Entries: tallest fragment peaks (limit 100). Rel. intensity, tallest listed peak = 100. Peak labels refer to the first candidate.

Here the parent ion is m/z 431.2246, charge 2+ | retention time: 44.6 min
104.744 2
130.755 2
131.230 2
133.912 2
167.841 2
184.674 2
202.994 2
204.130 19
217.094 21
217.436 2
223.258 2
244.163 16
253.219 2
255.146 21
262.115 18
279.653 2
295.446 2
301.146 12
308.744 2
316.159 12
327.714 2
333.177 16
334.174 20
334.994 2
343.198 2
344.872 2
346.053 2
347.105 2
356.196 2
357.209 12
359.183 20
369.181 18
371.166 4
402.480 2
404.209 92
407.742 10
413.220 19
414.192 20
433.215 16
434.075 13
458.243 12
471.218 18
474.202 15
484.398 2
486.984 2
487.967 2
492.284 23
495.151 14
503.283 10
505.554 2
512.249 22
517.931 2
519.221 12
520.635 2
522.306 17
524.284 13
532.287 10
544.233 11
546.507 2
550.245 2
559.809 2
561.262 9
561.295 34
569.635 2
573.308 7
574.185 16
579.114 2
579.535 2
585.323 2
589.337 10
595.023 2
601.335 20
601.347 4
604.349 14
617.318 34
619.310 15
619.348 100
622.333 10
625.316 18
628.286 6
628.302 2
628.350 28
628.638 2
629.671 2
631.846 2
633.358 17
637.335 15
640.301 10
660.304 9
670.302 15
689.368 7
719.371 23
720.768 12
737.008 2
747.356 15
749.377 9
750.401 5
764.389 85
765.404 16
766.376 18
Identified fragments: 204.130 -> y2 | 333.177 -> y3 | 404.209 -> y4 | 503.283 -> y5 | 617.318 -> y6 | 764.389 -> y7 | 458.243 -> b4 | 747.356 -> y7-NH3 | 512.249 -> b5-NH3 | 640.301 -> b6-H2O | 414.192 -> int. NVAE
Possible sequences:
#1 PFNVAEGK | confident
Modified residues: none
Formula: C39H60N10O12
Monoisotopic mass: 860.4392 Da
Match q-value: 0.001
Residues whose order the peaks leave open: G7-K8

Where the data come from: The biological source of the sample is Homo sapiens. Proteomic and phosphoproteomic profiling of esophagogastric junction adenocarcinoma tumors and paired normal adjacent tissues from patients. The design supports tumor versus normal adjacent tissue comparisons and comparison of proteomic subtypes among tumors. Sample conditions: material: esophagogastric junction tissue. enzyme=trypsin. Spectrometer: autoflex.